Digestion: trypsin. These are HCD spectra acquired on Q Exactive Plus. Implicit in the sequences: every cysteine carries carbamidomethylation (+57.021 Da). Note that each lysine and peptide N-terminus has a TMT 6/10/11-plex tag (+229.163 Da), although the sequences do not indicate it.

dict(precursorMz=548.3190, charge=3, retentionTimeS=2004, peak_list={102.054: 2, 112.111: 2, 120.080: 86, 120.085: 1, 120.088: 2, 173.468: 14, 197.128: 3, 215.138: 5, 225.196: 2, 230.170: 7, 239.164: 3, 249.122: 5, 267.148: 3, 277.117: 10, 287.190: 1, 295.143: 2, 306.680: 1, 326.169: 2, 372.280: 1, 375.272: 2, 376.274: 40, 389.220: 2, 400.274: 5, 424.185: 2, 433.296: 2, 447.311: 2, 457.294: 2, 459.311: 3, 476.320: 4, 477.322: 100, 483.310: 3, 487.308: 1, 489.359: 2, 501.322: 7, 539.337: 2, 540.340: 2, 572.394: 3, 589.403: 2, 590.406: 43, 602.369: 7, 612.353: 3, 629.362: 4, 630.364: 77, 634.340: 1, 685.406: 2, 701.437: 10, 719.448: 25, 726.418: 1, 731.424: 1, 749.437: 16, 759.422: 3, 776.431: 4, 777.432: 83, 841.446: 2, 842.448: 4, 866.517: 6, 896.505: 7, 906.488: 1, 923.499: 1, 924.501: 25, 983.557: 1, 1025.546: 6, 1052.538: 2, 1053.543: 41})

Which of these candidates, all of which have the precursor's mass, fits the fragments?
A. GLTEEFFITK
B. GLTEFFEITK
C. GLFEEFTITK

Candidate B, GLTEFFEITK.

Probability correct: 99%
Annotated peaks: y1 = 376.274, y2 = 477.322, y2^2 = 239.164, y3 = 590.406, y4 = 719.448, y5 = 866.517, b1 = 287.190, b2 = 400.274, b3 = 501.322, b4 = 630.364, b5 = 777.432, b6 = 924.501, b7 = 1053.543, y2-H2O = 459.311, y3-H2O = 572.394, y4-H2O = 701.437, b3-H2O = 483.310, b4-H2O = 612.353, b5-H2O = 759.422, b6-H2O = 906.488, a2 = 372.280, a4 = 602.369, a5 = 749.437, a6 = 896.505, a7 = 1025.546, int LT-H2O = 197.128, int LT = 215.138, int EF-CO = 249.122, int FF-CO = 267.148, int EF = 277.117, int FF = 295.143, int EFF = 424.185, E immonium = 102.054, F immonium = 120.080, cleaved tag = 230.170